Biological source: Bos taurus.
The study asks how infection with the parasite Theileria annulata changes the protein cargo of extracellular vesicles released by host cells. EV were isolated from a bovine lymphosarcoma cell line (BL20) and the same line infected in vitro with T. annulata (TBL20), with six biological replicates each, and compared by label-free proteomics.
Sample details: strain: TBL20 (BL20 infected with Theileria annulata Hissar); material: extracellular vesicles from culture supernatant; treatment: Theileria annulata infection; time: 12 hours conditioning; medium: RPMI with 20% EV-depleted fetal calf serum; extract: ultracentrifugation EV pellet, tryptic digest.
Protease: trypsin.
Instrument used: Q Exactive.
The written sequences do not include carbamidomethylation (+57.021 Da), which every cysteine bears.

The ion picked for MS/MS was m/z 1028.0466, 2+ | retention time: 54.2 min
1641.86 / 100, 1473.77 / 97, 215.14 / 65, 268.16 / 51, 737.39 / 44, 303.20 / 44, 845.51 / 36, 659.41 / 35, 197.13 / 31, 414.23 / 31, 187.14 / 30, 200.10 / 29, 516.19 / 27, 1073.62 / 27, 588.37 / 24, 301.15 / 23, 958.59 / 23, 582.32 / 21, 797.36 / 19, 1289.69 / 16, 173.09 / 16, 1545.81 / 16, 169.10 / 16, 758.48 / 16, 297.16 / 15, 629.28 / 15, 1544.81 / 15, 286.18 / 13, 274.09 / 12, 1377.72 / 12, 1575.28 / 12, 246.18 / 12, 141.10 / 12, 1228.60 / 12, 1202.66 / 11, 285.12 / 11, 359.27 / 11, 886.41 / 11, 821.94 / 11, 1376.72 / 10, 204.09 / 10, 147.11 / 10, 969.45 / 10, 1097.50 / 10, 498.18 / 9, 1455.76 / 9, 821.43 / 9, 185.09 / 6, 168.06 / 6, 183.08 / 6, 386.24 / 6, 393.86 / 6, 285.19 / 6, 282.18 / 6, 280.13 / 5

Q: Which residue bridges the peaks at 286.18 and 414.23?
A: Gap 128.05: glutamine (Q), residue mass 128.06.

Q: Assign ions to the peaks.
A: 141.10 = int. PA-CO; 147.11 = y1; 169.10 = int. PA; 173.09 = int. TA; 185.09 = int. PS; 187.14 = a2; 197.13 = b2-H2O; 200.10 = int. AQ; 215.14 = b2; 246.18 = y2; 268.16 = b3-H2O; 286.18 = b3; 297.16 = int. AQP; 301.15 = int. TAQ; 359.27 = y3; 386.24 = a4; 414.23 = b4; 516.19 = int. PSSED; 582.32 = b6; 588.37 = y5; 629.28 = int. PSSEDL; 659.41 = y6; 737.39 = y14++; 758.48 = y7; 821.43 = y16++; 821.94 = y16++ isotope; 845.51 = y8; 958.59 = y9; 1073.62 = y10; 1097.50 = b11; 1202.66 = y11; 1289.69 = y12; 1376.72 = y13; 1377.72 = y13 isotope; 1455.76 = y14-H2O; 1473.77 = y14; 1544.81 = y15; 1545.81 = y15 isotope; 1641.86 = y16

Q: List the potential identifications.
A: LTAQPAPSSEDLSVATQIVK
Assignment confidence: 99%
Competing matches: n/a